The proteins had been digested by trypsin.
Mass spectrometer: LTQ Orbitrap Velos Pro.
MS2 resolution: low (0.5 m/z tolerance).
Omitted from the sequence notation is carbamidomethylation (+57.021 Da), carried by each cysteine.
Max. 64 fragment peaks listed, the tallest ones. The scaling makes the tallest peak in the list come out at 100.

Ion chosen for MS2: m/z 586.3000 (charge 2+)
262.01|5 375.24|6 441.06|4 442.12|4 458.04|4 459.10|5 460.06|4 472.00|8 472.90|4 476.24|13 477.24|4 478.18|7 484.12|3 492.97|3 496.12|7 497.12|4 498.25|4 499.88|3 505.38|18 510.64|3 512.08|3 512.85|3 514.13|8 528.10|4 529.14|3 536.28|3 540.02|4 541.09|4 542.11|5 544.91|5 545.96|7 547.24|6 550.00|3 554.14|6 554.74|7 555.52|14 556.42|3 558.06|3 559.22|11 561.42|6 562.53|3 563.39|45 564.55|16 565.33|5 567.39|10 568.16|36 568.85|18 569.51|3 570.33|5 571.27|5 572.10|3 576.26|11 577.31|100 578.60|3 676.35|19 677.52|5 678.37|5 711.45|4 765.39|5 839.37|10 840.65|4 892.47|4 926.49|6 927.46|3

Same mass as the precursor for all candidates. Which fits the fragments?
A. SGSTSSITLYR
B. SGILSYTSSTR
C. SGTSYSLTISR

Candidate C. The b and y ion matches total 2 for A, 2 for B and 8 for C.

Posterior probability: 0.99
Interpreted peaks: 262.01 (y_2) | 375.24 (y_3) | 476.24 (y_4) | 477.24 (y_4 iso1) | 478.18 (b_5-H2O) | 496.12 (b_5) | 505.38 (y_9-H2O²⁺) | 571.27 (y_5-H2O) | 577.31 (precursor-H2O²⁺) | 676.35 (y_6) | 677.52 (y_6 iso1) | 839.37 (y_7) | 892.47 (b_9-H2O) | 926.49 (y_8) | 927.46 (y_8 iso1)